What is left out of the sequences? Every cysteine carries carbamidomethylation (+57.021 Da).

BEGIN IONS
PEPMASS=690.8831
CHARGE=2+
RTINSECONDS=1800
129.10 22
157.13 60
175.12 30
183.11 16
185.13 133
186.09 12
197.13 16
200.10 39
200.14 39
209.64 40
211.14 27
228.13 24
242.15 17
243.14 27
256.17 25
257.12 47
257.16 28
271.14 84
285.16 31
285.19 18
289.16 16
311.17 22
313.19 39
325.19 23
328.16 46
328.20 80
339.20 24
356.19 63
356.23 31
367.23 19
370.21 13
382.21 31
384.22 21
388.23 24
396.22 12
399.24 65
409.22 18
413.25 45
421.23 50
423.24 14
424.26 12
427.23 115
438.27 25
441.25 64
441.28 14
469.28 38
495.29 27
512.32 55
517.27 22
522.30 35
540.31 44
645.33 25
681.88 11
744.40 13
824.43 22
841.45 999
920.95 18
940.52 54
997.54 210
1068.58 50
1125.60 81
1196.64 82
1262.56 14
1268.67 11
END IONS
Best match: IAAGAGVPVQEVNR (prob. 99%)
Mods: none; Calculated monoisotopic mass: 1379.7521 Da; Precursor error: -0.3 ppm; Bond coverage: 12 of 13; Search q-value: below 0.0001; Source protein: Signal recognition particle protein (ffh, Q0K6Q5); Protein positions: 411-424; Organism: Cupriavidus necator; Neutral mass: 1379.752 Da; Residues whose order the peaks leave open: I1-A2
Labelled peaks:
- 157.13: a2
- 175.12: y1
- 185.13: b2
- 186.09: int(GAG)
- 197.13: int(VP)
- 200.10: int(AAG)
- 200.14: int(VQ-CO)
- 228.13: int(VQ)
- 256.17: b3
- 257.12: int(AGAG)
- 271.14: int(AAGA)
- 285.16: int(GAGV)
- 285.19: a4
- 289.16: y2
- 313.19: b4
- 325.19: int(PVQ)
- 356.23: a5
- 384.22: b5
- 388.23: y3
- 413.25: a6
- 421.23: y7++
- 423.24: b6-H2O
- 424.26: int(VPVQ)
- 441.25: b6
- 512.32: a7
- 517.27: y4
- 522.30: b7-H2O
- 540.31: b7
- 645.33: y5
- 681.88: precursor-H2O++
- 744.40: y6
- 824.43: y7-NH3
- 841.45: y7
- 940.52: y8
- 997.54: y9
- 1068.58: y10
- 1125.60: y11
- 1196.64: y12

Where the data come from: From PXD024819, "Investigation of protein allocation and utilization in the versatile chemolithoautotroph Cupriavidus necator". Species: Cupriavidus necator H16. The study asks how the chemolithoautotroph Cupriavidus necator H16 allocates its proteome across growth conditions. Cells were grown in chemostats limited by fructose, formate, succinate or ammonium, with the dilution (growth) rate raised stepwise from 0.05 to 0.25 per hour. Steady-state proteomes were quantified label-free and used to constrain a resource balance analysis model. Recorded for this sample: strain: H16 (DSM 428); genome: GCA_000009285.2; material: whole cells; setting: chemostat steady state; medium: minimal medium, ammonium limitation (fructose carbon source); dilution rate: 0.25 per hour. Proteins were proteolysed with trypsin. Spectra were acquired by HCD fragmentation; the instrument was Q Exactive HF.